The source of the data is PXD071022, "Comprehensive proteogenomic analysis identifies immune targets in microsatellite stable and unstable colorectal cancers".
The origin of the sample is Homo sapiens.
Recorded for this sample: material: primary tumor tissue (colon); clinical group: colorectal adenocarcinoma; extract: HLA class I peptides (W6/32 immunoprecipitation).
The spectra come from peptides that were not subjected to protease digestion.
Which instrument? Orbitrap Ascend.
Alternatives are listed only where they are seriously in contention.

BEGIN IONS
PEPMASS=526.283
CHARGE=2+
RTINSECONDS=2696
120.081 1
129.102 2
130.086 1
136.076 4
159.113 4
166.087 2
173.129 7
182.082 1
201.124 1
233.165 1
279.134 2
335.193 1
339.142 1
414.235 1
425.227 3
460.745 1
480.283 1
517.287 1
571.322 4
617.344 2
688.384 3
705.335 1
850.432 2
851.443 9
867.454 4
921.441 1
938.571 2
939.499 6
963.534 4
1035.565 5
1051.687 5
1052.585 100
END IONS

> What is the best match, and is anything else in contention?
1. SLYAHGYLK 0.99

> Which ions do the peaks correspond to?
y1-18 129.102; y1-17 130.086; imm Y 136.076; a2 173.129; b2 201.124; y4 480.283; y5 617.344; y6 688.384; y7 851.443